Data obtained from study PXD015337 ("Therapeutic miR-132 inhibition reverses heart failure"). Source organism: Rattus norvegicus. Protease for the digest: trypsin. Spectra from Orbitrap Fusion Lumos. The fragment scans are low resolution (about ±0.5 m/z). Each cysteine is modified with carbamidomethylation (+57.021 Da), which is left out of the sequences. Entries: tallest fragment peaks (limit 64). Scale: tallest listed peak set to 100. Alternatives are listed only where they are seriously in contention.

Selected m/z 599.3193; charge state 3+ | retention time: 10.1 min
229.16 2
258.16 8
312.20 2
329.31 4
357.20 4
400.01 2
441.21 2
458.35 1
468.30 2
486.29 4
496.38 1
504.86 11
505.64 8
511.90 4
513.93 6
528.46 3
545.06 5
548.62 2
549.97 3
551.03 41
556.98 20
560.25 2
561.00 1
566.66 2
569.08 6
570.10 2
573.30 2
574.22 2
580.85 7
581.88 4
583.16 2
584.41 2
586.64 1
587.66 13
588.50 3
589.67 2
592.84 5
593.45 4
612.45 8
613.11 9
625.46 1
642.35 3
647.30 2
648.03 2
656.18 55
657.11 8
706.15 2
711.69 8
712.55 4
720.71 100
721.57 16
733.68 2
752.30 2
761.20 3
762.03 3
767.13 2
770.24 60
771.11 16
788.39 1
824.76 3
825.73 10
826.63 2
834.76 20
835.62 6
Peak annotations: 258.16 (b3) | 357.20 (b4) | 486.29 (b5) | 504.86 (y8(2+)) | 528.46 (y4) | 551.03 (b15(3+) or y14-H2O(3+)) | 556.98 (y14(3+)) | 573.30 (b6) | 612.45 (y10(2+)) | 656.18 (y11(2+)) | 720.71 (y12(2+)) | 770.24 (y13(2+)) | 825.73 (b15(2+) or y14-H2O(2+)) | 834.76 (y14(2+))
Best match: GAEVESSQPLRNPQRK
Match confidence: almost certain, 99%
Calculated mass: 1794.9337 Da
Precursor mass error: +1.3 ppm
Intensity explained: 64%
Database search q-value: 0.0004
Protein match: Cation-independent mannose-6-phosphate receptor (Igf2r, G3V824)
Species: Rattus norvegicus
Order not fixed by the main ion series: G1-A2, S7-Q8, P9-N12, P13-K16